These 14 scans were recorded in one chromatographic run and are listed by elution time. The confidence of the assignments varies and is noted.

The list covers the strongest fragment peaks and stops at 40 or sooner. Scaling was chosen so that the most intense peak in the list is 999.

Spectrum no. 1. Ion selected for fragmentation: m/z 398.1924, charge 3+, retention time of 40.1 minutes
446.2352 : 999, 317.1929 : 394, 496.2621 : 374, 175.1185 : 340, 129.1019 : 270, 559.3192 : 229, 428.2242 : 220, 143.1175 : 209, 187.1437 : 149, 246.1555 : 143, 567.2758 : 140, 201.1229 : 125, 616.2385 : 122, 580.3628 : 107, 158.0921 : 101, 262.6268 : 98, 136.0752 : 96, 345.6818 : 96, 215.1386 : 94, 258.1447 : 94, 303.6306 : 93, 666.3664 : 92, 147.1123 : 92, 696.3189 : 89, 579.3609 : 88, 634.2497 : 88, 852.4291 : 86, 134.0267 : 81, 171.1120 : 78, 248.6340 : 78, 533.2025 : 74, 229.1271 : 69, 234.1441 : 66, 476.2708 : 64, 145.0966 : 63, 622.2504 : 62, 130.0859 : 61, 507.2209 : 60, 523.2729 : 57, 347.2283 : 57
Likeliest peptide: AK[+58.0055]NC[+58.0055]TIEAAR
Estimated confidence: 40%
Measured neutral mass: 1191.555 Da
Peak labels: 175.1185 [y1], 246.1555 [y2], 317.1929 [y3], 446.2352 [y4], 559.3192 [y5], 258.1447 [b2], 533.2025 [b4], 634.2497 [b5], 158.0921 [y1-NH3], 229.1271 [y2-NH3], 428.2242 [y4-H2O], 616.2385 [b5-H2O], 187.1437 [internal TI-CO], 215.1386 [internal TI]

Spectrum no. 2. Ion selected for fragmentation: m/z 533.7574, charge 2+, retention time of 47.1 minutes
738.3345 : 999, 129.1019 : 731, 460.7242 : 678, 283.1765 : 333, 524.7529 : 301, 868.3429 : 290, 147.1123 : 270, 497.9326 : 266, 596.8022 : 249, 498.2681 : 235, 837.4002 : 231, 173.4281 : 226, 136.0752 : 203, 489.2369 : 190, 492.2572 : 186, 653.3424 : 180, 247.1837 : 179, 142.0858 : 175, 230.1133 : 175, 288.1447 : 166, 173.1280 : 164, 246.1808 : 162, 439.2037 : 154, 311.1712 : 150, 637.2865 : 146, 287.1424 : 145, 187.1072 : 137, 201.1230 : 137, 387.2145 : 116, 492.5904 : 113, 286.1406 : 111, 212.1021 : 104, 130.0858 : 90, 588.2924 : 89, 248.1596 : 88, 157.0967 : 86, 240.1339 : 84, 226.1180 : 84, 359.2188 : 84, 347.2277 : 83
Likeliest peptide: AGTVT(fo)M(ox)DVTK
Estimated confidence: 75%
Measured neutral mass: 1065.500 Da
Peak labels: 147.1123 [y1], 248.1596 [y2], 347.2277 [y3], 738.3345 [y6], 837.4002 [y7], 230.1133 [b3], 129.1019 [y1-H2O], 130.0858 [y1-NH3], 460.7242 [y8-H2O++], 489.2369 [y9-H2O++], 212.1021 [b3-H2O], 311.1712 [b4-H2O], 524.7529 [parent-H2O++]

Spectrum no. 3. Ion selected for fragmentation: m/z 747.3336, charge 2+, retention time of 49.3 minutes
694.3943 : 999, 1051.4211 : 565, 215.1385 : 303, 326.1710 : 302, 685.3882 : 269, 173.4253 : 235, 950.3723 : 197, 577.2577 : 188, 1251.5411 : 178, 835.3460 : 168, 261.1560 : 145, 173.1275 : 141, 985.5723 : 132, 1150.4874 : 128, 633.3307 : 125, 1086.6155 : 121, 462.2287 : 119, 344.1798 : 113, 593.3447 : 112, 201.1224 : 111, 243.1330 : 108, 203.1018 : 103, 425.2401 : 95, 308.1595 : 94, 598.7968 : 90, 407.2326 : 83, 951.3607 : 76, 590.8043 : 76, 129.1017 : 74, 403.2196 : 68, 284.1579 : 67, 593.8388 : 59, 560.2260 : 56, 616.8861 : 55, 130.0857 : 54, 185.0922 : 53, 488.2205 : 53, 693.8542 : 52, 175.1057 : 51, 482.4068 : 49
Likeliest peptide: EITVTDEEN(deam)NNSK
Estimated confidence: 85%
Alternative assignments: EITVTDEENN(deam)NSK [5%]; EITVTDEENNN(deam)SK [5%]
Localization is not certain.
PTMs: deamidation on N9 | Cleavages seen: 7 of 12 | Organism: [Clostridium] asparagiforme | Measured neutral mass: 1492.653 Da
Peak labels for the leading candidate: 462.2287 [y4], 577.2577 [y5], 835.3460 [y7], 950.3723 [y8], 1051.4211 [y9], 1150.4874 [y10], 1251.5411 [y11], 243.1330 [b2], 344.1798 [b3], 129.1017 [y1-H2O], 130.0857 [y1-NH3], 560.2260 [y5-NH3], 326.1710 [b3-H2O], 425.2401 [b4-H2O], 215.1385 [a2], 173.1275 [internal TV-CO], 201.1224 [internal TV]

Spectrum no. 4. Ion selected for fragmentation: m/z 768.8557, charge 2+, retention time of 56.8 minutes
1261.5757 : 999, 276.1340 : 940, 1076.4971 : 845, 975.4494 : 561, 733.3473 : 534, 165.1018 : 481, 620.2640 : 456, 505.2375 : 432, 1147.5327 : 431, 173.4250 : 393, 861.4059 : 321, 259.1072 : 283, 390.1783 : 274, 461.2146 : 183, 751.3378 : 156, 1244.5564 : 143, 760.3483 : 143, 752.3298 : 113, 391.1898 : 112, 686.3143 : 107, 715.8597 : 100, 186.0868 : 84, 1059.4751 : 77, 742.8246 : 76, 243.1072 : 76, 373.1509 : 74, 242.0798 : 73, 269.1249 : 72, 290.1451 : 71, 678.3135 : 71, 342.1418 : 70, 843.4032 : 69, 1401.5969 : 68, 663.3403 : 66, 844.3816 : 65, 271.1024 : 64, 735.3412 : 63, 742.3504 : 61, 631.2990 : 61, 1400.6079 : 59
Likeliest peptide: FQNATNQLDNTS(fo)R
Estimated confidence: 80%
Measured neutral mass: 1535.697 Da
Peak labels: 290.1451 [y2], 391.1898 [y3], 505.2375 [y4], 620.2640 [y5], 733.3473 [y6], 861.4059 [y7], 975.4494 [y8], 1076.4971 [y9], 1147.5327 [y10], 1261.5757 [y11], 276.1340 [b2], 390.1783 [b3], 461.2146 [b4], 843.4032 [y7-H2O], 844.3816 [y7-NH3], 1059.4751 [y9-NH3], 1244.5564 [y11-NH3], 686.3143 [y12-H2O++], 259.1072 [b2-NH3], 373.1509 [b3-NH3], 760.3483 [parent-NH3++], 186.0868 [internal NA], 243.1072 [internal QN]

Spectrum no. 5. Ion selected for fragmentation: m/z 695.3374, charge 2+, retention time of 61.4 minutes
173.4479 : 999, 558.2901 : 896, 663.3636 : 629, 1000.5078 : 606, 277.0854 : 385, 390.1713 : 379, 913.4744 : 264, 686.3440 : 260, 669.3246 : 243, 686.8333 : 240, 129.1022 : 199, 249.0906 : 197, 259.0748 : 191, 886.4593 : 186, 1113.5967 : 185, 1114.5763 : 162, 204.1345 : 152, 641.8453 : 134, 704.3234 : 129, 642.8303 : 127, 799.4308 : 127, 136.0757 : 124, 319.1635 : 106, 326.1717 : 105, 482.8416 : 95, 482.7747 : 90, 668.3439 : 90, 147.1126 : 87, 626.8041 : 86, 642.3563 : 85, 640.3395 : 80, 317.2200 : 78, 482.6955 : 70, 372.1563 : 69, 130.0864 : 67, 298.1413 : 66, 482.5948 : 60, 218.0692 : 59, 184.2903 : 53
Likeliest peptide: M(ox)ELSNLQPAAGS(fo)K
Estimated confidence: 85%
PTMs: oxidation on M1 and formylation on S12 | Cleavages seen: 8 of 12 | Measured neutral mass: 1388.660 Da
Peak labels: 147.1126 [y1], 319.1635 [y3], 558.2901 [y6], 686.3440 [y7], 799.4308 [y8], 913.4744 [y9], 1000.5078 [y10], 1113.5967 [y11], 277.0854 [b2], 390.1713 [b3], 704.3234 [b6], 129.1022 [y1-H2O], 130.0864 [y1-NH3], 668.3439 [y7-H2O], 669.3246 [y7-NH3], 259.0748 [b2-H2O], 326.1717 [b3-CH4SO], 372.1563 [b3-H2O], 249.0906 [a2], 686.8333 [parent-NH3++]

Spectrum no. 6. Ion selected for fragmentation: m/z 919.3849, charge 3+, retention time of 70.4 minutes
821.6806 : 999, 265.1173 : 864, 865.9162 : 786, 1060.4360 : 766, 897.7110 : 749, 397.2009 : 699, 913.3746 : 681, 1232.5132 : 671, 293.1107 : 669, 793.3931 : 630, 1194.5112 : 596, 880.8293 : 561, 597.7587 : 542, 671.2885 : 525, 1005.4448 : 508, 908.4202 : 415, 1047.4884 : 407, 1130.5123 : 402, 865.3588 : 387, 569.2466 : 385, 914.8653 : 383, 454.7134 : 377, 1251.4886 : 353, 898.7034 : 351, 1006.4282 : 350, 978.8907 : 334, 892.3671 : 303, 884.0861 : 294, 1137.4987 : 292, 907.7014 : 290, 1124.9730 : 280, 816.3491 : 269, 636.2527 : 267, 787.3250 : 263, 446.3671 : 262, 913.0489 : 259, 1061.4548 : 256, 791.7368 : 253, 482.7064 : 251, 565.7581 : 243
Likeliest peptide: YESQQYKC[+58.0055]YYFGGGDDGAM[+15.9949]RTNK via the M+1 peak
Estimated confidence: 90%
Organism: Enterocloster citroniae | Measured neutral mass: 2755.133 Da (M+1 peak)
Peak labels: 793.3931 [y7], 397.2009 [y7++], 908.4202 [y8], 454.7134 [y8++], 1137.4987 [y11], 569.2466 [y11++], 1194.5112 [y12], 597.7587 [y12++], 671.2885 [y13++], 914.8653 [y16++], 1060.4360 [y18++], 821.6806 [y21+++], 293.1107 [b2], 636.2527 [b5], 1251.4886 [b9], 1005.4448 [y9-H2O], 1006.4282 [y9-NH3], 1130.5123 [y12-CH4SO], 565.7581 [y12-CH4SO++], 265.1173 [a2], 897.7110 [parent-CH4SO+++], 913.0489 [parent-H2O+++], 913.3746 [parent-NH3+++]

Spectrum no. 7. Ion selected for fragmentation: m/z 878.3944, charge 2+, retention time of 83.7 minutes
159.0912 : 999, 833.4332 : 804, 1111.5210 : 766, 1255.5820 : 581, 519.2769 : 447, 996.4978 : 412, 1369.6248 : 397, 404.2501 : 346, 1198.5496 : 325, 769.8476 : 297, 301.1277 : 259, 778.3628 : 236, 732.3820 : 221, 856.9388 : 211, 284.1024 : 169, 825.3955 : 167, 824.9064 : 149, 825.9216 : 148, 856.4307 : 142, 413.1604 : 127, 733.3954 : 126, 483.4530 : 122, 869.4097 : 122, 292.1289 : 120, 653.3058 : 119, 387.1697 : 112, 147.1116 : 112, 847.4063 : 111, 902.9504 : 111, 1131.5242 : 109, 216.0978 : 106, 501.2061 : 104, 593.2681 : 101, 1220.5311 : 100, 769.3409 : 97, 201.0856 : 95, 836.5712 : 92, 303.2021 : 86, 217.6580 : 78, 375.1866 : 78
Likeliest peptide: AEWNGSN(deam)YTNVDTGVK
Estimated confidence: 99%
PTMs: deamidation on N7 | Cleavages seen: 12 of 15 | Organism: [Clostridium] asparagiforme | Measured neutral mass: 1754.774 Da
Peak labels: 147.1116 [y1], 303.2021 [y3], 404.2501 [y4], 519.2769 [y5], 732.3820 [y7], 833.4332 [y8], 996.4978 [y9], 1111.5210 [y10], 1198.5496 [y11], 1255.5820 [y12], 1369.6248 [y13], 778.3628 [y14++], 201.0856 [b2], 387.1697 [b3], 501.2061 [b4], 769.3409 [y14-H2O++], 769.8476 [y14-NH3++], 216.0978 [internal TN], 301.1277 [internal WN], 159.0912 [immonium W]

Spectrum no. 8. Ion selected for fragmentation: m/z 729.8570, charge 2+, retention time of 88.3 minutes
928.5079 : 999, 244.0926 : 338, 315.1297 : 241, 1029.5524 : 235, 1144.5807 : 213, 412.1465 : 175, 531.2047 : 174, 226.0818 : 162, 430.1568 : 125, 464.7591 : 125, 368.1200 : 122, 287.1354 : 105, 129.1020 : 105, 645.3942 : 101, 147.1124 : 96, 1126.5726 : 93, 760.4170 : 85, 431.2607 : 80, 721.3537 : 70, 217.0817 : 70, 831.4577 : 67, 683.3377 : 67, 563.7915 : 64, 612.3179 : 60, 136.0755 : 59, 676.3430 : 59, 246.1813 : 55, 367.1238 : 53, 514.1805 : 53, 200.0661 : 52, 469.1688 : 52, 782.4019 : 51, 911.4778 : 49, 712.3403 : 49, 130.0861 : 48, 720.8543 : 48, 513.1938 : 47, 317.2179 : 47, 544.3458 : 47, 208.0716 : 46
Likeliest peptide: (fo)-TNADTPADTLNAVK
Estimated confidence: 85%
PTMs: formylation on the N-terminus | Cleavages seen: 12 of 13 | Measured neutral mass: 1457.699 Da
Peak labels: 147.1124 [y1], 246.1813 [y2], 317.2179 [y3], 431.2607 [y4], 544.3458 [y5], 645.3942 [y6], 760.4170 [y7], 831.4577 [y8], 928.5079 [y9], 464.7591 [y9++], 1029.5524 [y10], 1144.5807 [y11], 244.0926 [b2], 315.1297 [b3], 430.1568 [b4], 531.2047 [b5], 129.1020 [y1-H2O], 130.0861 [y1-NH3], 911.4778 [y9-NH3], 1126.5726 [y11-H2O], 563.7915 [y11-H2O++], 226.0818 [b2-H2O], 412.1465 [b4-H2O], 513.1938 [b5-H2O], 514.1805 [b5-NH3], 287.1354 [a3], 720.8543 [parent-H2O++], 217.0817 [internal DT], 721.3537 [parent-H2O++ iso1]

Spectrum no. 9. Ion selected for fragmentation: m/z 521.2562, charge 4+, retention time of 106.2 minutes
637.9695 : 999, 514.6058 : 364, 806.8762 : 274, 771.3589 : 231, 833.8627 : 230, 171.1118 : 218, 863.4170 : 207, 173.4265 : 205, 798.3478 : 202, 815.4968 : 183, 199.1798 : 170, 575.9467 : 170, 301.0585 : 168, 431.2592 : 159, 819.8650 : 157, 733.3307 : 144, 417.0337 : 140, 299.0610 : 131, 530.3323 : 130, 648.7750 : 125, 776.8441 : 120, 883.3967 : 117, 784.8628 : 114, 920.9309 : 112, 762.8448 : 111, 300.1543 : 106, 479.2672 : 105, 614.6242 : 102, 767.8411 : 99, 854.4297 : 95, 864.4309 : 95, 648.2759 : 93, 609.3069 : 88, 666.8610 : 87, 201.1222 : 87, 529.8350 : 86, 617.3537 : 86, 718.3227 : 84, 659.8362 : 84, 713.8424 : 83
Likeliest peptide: AVADLADATTVIGGGDSVNAVK with a calcium ion in place of two protons (+37.947 Da); the site is not settled
Estimated confidence: 40%
Measured neutral mass: 2080.996 Da
Peak labels: 431.2592 [y4], 530.3323 [y5], 617.3537 [y6], 713.8424 [y15++], 771.3589 [y16++], 806.8762 [y17++], 863.4170 [y18++], 920.9309 [y19++], 171.1118 [b2], 762.8448 [y16-NH3++], 300.1543 [internal ADL]

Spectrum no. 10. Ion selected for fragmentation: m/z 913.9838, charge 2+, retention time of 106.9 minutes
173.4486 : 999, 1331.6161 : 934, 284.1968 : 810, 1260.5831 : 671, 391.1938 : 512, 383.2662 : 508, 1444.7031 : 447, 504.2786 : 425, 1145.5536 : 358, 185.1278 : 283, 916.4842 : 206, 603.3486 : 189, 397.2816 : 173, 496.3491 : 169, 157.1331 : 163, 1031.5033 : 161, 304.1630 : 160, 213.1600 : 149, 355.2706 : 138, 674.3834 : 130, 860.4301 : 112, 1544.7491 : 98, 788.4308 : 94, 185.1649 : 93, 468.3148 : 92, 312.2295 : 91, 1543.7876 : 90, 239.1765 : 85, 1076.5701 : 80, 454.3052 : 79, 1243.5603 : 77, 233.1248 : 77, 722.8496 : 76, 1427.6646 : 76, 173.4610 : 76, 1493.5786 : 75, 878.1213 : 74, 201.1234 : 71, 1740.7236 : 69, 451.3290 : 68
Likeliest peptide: ALVVLADNDQNTVLS(fo)AR
Estimated confidence: 65%
Alternative assignments: ALVVLADNDQNT(fo)VLSAR [20%]
Localization is not certain.
Organism: Enterocloster hominis | Measured neutral mass: 1825.953 Da
Peak labels for the leading candidate: 674.3834 [y6], 788.4308 [y7], 916.4842 [y8], 1031.5033 [y9], 1145.5536 [y10], 1260.5831 [y11], 1331.6161 [y12], 1444.7031 [y13], 722.8496 [y13++], 185.1278 [b2], 284.1968 [b3], 383.2662 [b4], 496.3491 [b5], 1243.5603 [y11-NH3], 1427.6646 [y13-NH3], 157.1331 [a2], 355.2706 [a4], 185.1649 [internal LV-CO], 201.1234 [internal TV], 213.1600 [internal LV], 312.2295 [internal LVV]

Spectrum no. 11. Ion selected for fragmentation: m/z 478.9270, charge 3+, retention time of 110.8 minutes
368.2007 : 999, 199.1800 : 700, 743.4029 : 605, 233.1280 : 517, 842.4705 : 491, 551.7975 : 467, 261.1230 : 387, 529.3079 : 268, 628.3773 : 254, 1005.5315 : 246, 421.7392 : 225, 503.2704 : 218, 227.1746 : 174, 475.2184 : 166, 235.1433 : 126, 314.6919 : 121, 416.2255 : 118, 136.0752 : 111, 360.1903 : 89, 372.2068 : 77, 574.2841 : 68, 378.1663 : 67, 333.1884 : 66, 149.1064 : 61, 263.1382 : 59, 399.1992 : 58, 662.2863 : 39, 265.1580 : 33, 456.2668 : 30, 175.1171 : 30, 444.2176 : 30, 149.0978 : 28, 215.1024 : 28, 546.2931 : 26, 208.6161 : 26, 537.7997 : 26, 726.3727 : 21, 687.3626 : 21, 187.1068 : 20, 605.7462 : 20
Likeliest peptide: (ac)-LIPYVDVLM(ox)GTR
Estimated confidence: 75%
Measured neutral mass: 1433.759 Da
Peak labels: 175.1171 [y1], 333.1884 [y3], 529.3079 [b4], 628.3773 [b5], 743.4029 [b6], 842.4705 [b7], 416.2255 [y4-CH4SO], 378.1663 [internal YVD], 475.2184 [internal PYVD], 136.0752 [immonium Y]

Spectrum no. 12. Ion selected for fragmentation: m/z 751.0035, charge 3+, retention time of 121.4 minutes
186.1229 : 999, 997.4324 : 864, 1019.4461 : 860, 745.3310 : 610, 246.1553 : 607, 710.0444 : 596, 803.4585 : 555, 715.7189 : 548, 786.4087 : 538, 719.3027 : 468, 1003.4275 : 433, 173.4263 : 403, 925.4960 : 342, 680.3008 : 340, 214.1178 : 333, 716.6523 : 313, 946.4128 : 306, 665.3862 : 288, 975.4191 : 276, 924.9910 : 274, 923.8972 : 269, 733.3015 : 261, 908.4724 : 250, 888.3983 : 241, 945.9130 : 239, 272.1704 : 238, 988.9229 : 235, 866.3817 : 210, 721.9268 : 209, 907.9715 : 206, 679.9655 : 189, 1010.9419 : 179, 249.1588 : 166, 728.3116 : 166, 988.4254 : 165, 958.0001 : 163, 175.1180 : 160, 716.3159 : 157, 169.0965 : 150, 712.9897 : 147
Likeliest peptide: NVFDYLPTAYNEPTNVEAR with a calcium ion in place of two protons (+37.947 Da) (unlocalised)
Estimated confidence: 40%
Measured neutral mass: 2249.989 Da
Peak labels: 175.1180 [y1], 246.1553 [y2], 786.4087 [y7], 945.9130 [y16++], 1019.4461 [y17++], 679.9655 [y17+++], 712.9897 [y18+++], 214.1178 [b2], 1010.9419 [y17-NH3++], 186.1229 [a2], 745.3310 [parent-NH3+++], 680.3008 [y17+++ iso1], 946.4128 [y16++ iso1]

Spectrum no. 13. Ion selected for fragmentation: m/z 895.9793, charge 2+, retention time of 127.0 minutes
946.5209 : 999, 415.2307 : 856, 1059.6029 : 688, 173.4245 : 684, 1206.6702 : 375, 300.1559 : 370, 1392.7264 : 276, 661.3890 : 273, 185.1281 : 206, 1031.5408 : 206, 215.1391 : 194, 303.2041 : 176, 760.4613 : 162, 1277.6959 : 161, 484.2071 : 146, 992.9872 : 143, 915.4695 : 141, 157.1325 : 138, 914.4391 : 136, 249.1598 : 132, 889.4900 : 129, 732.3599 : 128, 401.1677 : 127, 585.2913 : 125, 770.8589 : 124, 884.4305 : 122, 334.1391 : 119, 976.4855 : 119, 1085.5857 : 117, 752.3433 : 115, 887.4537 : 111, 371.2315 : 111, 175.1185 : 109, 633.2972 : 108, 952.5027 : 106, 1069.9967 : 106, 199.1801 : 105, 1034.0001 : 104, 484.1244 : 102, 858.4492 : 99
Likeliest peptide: LADVDAFLGEVGTTVK(fo)K
Estimated confidence: 75%
Alternative assignments: LADVDAFLGEVGTTVKK(fo) [10%]
Localization is not certain.
Organism: Enterocloster citroniae | Measured neutral mass: 1789.944 Da
Peak labels for the leading candidate: 303.2041 [y2], 661.3890 [y6], 760.4613 [y7], 889.4900 [y8], 946.5209 [y9], 1059.6029 [y10], 1206.6702 [y11], 1277.6959 [y12], 1392.7264 [y13], 185.1281 [b2], 300.1559 [b3], 585.2913 [b6], 732.3599 [b7], 157.1325 [a2], 887.4537 [parent-NH3++], 334.1391 [internal DAF], 401.1677 [internal ADVD]

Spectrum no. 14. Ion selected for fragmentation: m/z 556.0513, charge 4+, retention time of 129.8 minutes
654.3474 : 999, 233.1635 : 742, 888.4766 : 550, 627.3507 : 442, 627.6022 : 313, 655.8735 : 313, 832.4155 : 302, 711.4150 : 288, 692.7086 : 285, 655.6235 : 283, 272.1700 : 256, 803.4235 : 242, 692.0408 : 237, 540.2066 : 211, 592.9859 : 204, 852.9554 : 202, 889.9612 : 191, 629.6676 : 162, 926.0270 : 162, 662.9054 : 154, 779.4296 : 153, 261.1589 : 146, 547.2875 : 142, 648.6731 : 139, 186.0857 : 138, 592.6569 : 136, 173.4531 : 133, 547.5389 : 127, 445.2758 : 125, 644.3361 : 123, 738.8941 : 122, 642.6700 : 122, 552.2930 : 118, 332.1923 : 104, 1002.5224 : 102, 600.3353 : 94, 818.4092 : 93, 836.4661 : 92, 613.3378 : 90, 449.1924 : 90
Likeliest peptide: FLGQAVENPVRPFVAILGGAK with a calcium ion in place of two protons (+37.947 Da) (unlocalised)
Estimated confidence: 90%
Measured neutral mass: 2220.176 Da
Peak labels: 332.1923 [y4], 445.2758 [y5], 662.9054 [y13++], 803.4235 [y15++], 852.9554 [y16++], 888.4766 [y17++], 592.6569 [y17+++], 654.3474 [y19+++], 692.0408 [y20+++], 261.1589 [b2], 832.4155 [b15++], 1002.5224 [b19++], 711.4150 [y14-NH3++], 233.1635 [a2], 186.0857 [internal GQ], 592.9859 [y17+++ iso1]

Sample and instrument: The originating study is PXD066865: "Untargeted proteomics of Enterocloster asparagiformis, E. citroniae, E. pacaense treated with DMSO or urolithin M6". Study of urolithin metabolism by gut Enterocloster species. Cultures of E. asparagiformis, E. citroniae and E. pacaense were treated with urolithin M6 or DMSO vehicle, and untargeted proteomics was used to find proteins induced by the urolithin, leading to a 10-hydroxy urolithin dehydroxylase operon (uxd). Sample details: material: cell lysate; treatment: vehicle (DMSO); time: 4 h. Digestion was done with trypsin. The measurements were made on Orbitrap Fusion.